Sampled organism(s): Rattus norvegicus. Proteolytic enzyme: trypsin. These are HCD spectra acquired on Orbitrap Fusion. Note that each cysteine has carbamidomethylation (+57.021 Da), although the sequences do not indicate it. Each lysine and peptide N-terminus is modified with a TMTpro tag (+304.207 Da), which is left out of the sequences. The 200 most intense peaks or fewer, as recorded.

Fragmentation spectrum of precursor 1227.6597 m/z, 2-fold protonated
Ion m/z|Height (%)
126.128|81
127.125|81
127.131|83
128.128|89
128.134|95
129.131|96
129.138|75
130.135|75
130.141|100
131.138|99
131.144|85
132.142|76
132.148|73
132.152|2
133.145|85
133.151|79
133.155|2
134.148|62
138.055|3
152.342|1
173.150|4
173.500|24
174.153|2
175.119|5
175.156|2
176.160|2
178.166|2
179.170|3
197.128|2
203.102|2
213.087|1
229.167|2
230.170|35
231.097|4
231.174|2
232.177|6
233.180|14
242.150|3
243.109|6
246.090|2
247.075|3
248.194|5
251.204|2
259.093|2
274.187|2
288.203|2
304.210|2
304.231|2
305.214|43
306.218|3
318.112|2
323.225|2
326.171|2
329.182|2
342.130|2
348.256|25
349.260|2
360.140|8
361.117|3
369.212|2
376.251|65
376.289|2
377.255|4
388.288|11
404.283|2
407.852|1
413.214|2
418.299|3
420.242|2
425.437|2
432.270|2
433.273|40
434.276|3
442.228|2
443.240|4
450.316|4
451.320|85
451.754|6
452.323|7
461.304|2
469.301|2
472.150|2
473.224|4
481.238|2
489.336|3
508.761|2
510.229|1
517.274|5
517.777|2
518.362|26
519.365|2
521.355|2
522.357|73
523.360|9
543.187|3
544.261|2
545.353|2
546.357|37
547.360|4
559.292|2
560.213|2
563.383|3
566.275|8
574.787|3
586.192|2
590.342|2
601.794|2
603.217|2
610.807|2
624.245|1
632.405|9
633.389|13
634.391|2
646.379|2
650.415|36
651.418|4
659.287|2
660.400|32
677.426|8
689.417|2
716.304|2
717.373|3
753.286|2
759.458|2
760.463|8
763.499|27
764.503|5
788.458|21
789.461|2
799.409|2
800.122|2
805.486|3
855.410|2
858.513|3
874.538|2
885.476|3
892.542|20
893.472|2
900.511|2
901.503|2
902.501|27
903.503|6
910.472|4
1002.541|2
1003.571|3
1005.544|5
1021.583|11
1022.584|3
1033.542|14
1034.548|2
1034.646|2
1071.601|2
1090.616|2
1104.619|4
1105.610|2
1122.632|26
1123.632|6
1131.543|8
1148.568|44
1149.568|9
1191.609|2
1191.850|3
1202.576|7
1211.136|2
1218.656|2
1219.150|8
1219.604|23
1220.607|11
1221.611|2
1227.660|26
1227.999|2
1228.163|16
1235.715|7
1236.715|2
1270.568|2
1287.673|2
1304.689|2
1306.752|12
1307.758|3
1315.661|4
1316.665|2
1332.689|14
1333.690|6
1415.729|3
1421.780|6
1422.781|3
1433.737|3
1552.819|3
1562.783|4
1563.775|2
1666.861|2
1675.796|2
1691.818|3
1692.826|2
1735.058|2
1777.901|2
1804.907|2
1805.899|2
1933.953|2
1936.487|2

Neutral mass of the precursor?
Result 2453.305 Da; calc: (m/z − 1.00728) × 2.

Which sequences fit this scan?
AGLNQNMDAITEELQAK [high, 99%]

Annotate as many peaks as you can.
451.320 -> y1, 522.357 -> y2, 650.415 -> y3, 763.499 -> y4, 892.542 -> y5, 1021.583 -> y6, 1122.632 -> y7, 1235.715 -> y8, 1306.752 -> y9, 1421.780 -> y10, 1552.819 -> y11, 1666.861 -> y12, 376.251 -> b1, 433.273 -> b2, 546.357 -> b3, 660.400 -> b4, 788.458 -> b5, 902.501 -> b6, 1033.542 -> b7, 1148.568 -> b8, 1219.604 -> b9, 1332.689 -> b10, 1433.737 -> b11, 1562.783 -> b12, 1691.818 -> b13, 1804.907 -> b14, 632.405 -> y3-H2O, 633.389 -> y3-NH3, 874.538 -> y5-H2O, 1003.571 -> y6-H2O, 1104.619 -> y7-H2O, 1777.901 -> y13-NH3, 885.476 -> b6-NH3, 1131.543 -> b8-NH3, 1202.576 -> b9-NH3, 1315.661 -> b10-NH3, 1415.729 -> b11-H2O, 348.256 -> a1, 518.362 -> a3, 760.463 -> a5, 1005.544 -> a7, 1191.609 -> a9, 1304.689 -> a10, 1218.656 -> precursor-H2O++, 1219.150 -> precursor-NH3++, 1227.660 -> precursor++, 203.102 -> internal TE-CO, 213.087 -> internal TE-H2O, 231.097 -> internal TE, 242.150 -> internal LQ, 243.109 -> internal NQ, 246.090 -> internal NM, 247.075 -> internal MD, 259.093 -> internal EE, 318.112 -> internal MDA, 342.130 -> internal TEE-H2O, 360.140 -> internal TEE, 361.117 -> internal NMD, 413.214 -> internal GLNQ, 442.228 -> internal ELQA, 473.224 -> internal ITEE, 305.214 -> tag ion, 126.128 -> reporter ion, 127.125 -> reporter ion, 127.131 -> reporter ion, 128.128 -> reporter ion, 128.134 -> reporter ion, 129.131 -> reporter ion, 129.138 -> reporter ion, 130.135 -> reporter ion, 130.141 -> reporter ion, 131.138 -> reporter ion, 131.144 -> reporter ion, 132.142 -> reporter ion, 132.148 -> reporter ion, 132.152 -> reporter ion, 133.145 -> reporter ion, 133.151 -> reporter ion, 133.155 -> reporter ion, 134.148 -> reporter ion, 306.218 -> tag ion 13C, 349.260 -> a1 13C, 377.255 -> b1 13C, 434.276 -> b2 13C, 452.323 -> y1 13C, 519.365 -> a3 13C, 523.360 -> y2 13C, 547.360 -> b3 13C, 634.391 -> y3-NH3 13C, 651.418 -> y3 13C, 764.503 -> y4 13C, 789.461 -> b5 13C, 903.503 -> b6 13C, 1022.584 -> y6 13C, 1034.548 -> b7 13C, 1123.632 -> y7 13C, 1149.568 -> b8 13C, 1220.607 -> b9 13C, 1221.611 -> b9 13C2, 1228.163 -> precursor++ 13C, 1236.715 -> y8 13C, 1307.758 -> y9 13C, 1316.665 -> b10-NH3 13C, 1333.690 -> b10 13C, 1422.781 -> y10 13C, 1563.775 -> b12 13C, 1692.826 -> b13 13C, 1805.899 -> b14 13C

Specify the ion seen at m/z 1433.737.
m/z 1433.737 is b11: the first 11 residues (AGLNQNMDAIT), charge 1+.